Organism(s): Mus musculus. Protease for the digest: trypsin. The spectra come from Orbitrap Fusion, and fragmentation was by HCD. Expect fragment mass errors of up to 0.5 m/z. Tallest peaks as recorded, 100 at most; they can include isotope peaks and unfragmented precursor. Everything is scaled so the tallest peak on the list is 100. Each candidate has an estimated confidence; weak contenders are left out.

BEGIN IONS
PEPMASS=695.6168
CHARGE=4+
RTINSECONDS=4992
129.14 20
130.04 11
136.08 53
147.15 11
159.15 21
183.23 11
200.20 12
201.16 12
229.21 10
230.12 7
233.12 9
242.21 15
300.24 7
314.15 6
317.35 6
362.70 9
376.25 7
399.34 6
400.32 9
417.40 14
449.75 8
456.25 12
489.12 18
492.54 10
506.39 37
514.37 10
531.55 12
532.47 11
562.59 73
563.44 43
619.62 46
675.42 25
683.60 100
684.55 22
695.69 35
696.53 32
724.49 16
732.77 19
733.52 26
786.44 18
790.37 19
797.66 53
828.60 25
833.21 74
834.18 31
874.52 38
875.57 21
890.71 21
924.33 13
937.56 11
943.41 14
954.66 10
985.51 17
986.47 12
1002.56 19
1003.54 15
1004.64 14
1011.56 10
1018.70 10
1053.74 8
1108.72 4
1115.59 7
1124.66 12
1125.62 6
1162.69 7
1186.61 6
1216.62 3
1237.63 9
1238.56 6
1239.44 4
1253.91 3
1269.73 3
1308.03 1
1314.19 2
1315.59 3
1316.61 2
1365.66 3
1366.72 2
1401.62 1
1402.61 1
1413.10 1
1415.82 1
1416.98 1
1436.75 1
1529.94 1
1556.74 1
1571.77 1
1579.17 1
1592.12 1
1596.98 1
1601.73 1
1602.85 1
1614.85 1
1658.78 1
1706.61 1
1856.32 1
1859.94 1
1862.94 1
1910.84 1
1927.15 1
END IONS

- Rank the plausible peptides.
  HQRDTEMLLLQVEALQAQLGEQTK, very strong, 99%

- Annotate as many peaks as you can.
  147.15  y1+
376.25  y3+
675.42  y6+
874.52  y8+
1002.56  y9+
1115.59  y10+
1186.61  y11+
1315.59  y12+
828.60  y15++
449.75  b7++
1011.56  b8+
506.39  b8++
1124.66  b9+
1237.63  b10+
619.62  b10++
1365.66  b11+
683.60  b11++
732.77  b12++
489.12  b12+++
797.66  b13++
833.21  b14++
129.14  y1-H2O+
786.44  y7-NH3+
985.51  y9-NH3+
562.59  y5+ or b9++
875.57  y8+ isotope
986.47  y9-NH3+ isotope
1003.54  y9+ isotope
1125.62  b9+ isotope
1238.56  b10+ isotope
1316.61  y12+ isotope
1366.72  b11+ isotope

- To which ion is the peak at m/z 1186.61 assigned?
  Ion y11+ is the peak at m/z 1186.61: the last 11 residues (ALQAQLGEQTK), charge 1+.